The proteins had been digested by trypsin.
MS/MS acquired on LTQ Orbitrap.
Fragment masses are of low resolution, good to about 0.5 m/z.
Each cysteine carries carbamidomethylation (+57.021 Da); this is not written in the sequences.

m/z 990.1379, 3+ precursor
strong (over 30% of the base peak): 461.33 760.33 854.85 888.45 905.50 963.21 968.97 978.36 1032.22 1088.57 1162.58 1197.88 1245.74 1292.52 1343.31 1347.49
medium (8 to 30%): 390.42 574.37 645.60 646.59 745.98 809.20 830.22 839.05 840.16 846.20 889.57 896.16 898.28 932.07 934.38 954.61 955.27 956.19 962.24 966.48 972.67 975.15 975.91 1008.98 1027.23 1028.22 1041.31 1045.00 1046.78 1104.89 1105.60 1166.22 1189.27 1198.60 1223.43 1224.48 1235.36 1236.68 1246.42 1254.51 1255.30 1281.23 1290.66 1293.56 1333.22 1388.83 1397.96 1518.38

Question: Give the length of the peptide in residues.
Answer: Its length is 30 residues.

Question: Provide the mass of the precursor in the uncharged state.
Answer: (m/z − 1.00728) × 3 = 2967.392 Da.

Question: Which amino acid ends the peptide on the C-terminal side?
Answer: R, that is, arginine.

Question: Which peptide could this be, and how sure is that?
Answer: WPSSVGHFFGSGSGGAGTGM[Oxidation]SIQDALANTR (confidence 99%)

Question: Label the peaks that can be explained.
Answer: 390.42 (y3), 461.33 (y4), 574.37 (y5), 760.33 (y7), 839.05 (b18^2), 888.45 (y8), 889.57 (y8 isotope), 898.28 (b8), 932.07 (b20-H2O^2), 934.38 (y20^2), 1032.22 (b22-H2O^2), 1041.31 (b22^2), 1088.57 (y10), 1104.89 (b23^2), 1162.58 (b24^2), 1197.88 (b25^2), 1235.36 (y11), 1245.74 (b26-H2O^2), 1246.42 (b12), 1254.51 (b26^2), 1281.23 (b27-H2O^2), 1292.52 (y12), 1293.56 (y12 isotope), 1343.31 (y28^2), 1347.49 (b28^2), 1388.83 (b29-H2O^2), 1397.96 (b29^2)

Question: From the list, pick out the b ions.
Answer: b8, b12, b18, b22, b23, b24, b25, b26, b28 and b29.